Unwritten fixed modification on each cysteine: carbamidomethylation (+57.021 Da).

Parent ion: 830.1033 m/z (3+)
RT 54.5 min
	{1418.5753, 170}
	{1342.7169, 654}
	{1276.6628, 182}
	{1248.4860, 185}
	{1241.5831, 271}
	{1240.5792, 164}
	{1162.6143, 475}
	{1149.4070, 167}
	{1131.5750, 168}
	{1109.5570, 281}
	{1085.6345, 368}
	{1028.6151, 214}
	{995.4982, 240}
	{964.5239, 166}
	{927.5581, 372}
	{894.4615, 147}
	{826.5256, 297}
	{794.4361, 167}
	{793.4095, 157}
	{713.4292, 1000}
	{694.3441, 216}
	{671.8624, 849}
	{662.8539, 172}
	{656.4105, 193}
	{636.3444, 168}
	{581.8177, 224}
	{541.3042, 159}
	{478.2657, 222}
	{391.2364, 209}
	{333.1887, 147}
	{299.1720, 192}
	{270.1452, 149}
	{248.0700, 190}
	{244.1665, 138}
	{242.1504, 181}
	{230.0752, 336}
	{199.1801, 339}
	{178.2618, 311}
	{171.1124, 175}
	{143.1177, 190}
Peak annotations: 636.3444 y5, 964.5239 y8, 1162.6143 y10, 581.8177 y10 2+, 1276.6628 y11, 1131.5750 y21 2+, 541.3042 b6, 894.4615 b9-NH3, 199.1801 a2
Putative peptide: LIGDAAKNQVAMNPTNTIFDAKR
Confidence: 90%
Mods: none | Molecular formula: C107H178N32O34S | Theoretical neutral mass: 2487.2904 Da | Intensity explained: 19% | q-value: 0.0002 | Order not shown by the fragments: G3-A6, K7-M12, P14-T15, N16-I18, F19-R23
Likely interfering peptide: GISCMNTTVSESPFK/2 at m/z 829.38, with 171.1124 b2, 391.2364 y3, 478.2657 y4, 694.3441 y6, 793.4095 y7, 1109.5570 y10

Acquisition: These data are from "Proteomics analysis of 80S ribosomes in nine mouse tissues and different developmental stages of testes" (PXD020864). The sample was prepared from Mus musculus. Recorded for this sample: material: testis; time: adult; extract: 80S ribosome (monosome) proteins. Proteolysis was carried out with trypsin. Setup: Orbitrap Fusion Lumos, HCD.